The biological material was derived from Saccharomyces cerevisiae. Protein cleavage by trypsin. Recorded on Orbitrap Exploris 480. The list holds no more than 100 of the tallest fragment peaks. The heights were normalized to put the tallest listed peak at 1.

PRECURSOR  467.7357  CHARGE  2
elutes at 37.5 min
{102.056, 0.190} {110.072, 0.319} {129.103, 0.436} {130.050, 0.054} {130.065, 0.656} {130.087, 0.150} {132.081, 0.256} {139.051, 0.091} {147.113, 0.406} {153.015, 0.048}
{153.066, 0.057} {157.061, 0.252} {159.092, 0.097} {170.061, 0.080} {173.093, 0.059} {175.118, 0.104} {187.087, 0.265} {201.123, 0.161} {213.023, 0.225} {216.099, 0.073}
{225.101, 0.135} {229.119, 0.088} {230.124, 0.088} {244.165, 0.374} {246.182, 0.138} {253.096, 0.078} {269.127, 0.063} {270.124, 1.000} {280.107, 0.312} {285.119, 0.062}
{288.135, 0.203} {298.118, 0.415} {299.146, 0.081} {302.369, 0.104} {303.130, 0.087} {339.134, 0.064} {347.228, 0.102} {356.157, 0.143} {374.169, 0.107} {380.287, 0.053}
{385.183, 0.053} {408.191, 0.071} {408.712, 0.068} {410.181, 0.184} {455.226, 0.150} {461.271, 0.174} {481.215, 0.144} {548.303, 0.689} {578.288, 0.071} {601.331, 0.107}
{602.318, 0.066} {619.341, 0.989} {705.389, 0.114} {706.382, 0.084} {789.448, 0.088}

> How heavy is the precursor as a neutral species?
933.457 Da, obtained as 2 × (m/z − 1.00728).

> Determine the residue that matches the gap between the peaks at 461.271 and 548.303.
It works out to 87.032, which fits serine (S) (residue mass 87.032).

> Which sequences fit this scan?
1) EWASNTVK, probability 99%

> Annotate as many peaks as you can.
147.113 = y1 | 246.182 = y2 | 347.228 = y3 | 461.271 = y4 | 548.303 = y5 | 619.341 = y6 | 129.103 = y1-H2O | 130.087 = y1-NH3 | 601.331 = y6-H2O | 602.318 = y6-NH3 | 298.118 = b2-H2O | 102.056 = a1 | 288.135 = a2 | 285.119 = int(SNT-H2O) | 303.130 = int(SNT) | 374.169 = int(ASNT) | 159.092 = immonium W

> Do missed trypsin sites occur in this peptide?
It has none.

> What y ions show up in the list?
y1, y2, y3, y4, y5 and y6.

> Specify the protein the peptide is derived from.
ER membrane protein complex subunit 5 (EMC5, P40540), residues 131 to 138.

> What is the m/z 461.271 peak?
m/z 461.271: y4, the last 4 residues (NTVK), charge 1+.